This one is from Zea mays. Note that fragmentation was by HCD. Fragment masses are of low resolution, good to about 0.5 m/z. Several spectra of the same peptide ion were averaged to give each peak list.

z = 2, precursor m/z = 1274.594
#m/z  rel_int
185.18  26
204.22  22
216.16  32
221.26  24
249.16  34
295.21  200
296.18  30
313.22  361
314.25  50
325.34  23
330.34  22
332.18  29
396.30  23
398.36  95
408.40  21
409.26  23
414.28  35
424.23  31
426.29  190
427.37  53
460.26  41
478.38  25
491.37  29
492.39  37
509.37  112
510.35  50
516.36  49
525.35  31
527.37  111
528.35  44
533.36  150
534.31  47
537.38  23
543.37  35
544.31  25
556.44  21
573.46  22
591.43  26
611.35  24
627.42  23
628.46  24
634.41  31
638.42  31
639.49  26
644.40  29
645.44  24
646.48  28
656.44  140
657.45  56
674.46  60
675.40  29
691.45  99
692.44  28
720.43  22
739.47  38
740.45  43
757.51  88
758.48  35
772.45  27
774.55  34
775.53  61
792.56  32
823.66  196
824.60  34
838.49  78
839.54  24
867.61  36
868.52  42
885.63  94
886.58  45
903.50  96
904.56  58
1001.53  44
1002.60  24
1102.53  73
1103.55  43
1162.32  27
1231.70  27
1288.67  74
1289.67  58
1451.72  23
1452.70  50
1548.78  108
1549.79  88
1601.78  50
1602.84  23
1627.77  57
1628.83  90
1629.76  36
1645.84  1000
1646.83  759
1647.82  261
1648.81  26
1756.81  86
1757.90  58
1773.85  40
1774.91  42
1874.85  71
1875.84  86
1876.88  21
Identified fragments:
  533.36 y4
  634.41 y5
  691.45 y6
  838.49 y7
  1001.53 y8
  1102.53 y9
  1231.70 y10
  1288.67 y11
  1451.72 y12
  1548.78 y13
  1645.84 y14
  823.66 y14^2
  1773.85 y15
  1874.85 y16
  185.18 b2
  313.22 b3
  426.29 b4
  527.37 b5
  674.46 b6
  775.53 b7
  903.50 b8
  516.36 y4-NH3
  1627.77 y14-H2O
  1628.83 y14-NH3
  1756.81 y15-NH3
  295.21 b3-H2O
  408.40 b4-H2O
  409.26 b4-NH3
  509.37 b5-H2O
  656.44 b6-H2O
  757.51 b7-H2O
  885.63 b8-H2O
  398.36 a4
  646.48 a6
  427.37 b4 isotope
  528.35 b5 isotope
  534.31 y4 isotope
  675.40 b6 isotope
  692.44 y6 isotope
  839.54 y7 isotope
  904.56 b8 isotope
  1002.60 y8 isotope
  1103.55 y9 isotope
  1289.67 y11 isotope
  1549.79 y13 isotope
  1629.76 y14-NH3 isotope
  1646.83 y14 isotope
  1757.90 y15-NH3 isotope
  1774.91 y15 isotope
  1875.84 y16 isotope
Candidate: PSQITFTQPPYGETYFGTPTC(+57.02)R
P(correct): 99%
Competing matches: none found
Calculated monoisotopic mass: 2547.1740 Da
Share of listed intensity explained: 75%